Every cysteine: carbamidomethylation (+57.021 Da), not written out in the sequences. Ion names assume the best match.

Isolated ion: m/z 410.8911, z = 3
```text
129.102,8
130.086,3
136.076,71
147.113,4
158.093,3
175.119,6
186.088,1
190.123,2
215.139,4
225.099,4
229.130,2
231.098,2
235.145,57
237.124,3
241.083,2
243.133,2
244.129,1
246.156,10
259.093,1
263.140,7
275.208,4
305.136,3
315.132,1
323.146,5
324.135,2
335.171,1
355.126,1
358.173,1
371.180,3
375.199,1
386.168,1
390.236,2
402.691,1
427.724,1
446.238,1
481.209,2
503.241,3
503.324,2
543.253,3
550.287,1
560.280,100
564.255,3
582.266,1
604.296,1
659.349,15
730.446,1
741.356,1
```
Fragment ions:
147.113: y1 +K
275.208: y2 +K
390.236: y3 +D
503.324: y4 +L
730.446: y6 +NI
243.133: b2 +LE
129.102: y1-H2O
130.086: y1-NH3
550.287: y9-H2O++
215.139: a2
Best candidate: LEEENILDKK - 90%
Mods: none | Chemical formula: C53H91N13O20 | Calculated mass: 1229.6503 Da | Mass error: +0.9 ppm | Matched intensity: 9% | Bond coverage: 6 of 9 | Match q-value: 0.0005 | Measured neutral mass: 1229.651 Da

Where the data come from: Sample conditions: organism: Plasmodium falciparum; strain: NF54; extract: streptavidin pull-down of biotinylated proteins; method: nanoLC-MS/MS Orbitrap Exploris 480 DDA positive mode. Enzyme used for proteolysis: trypsin. The experiment used HCD for fragmentation.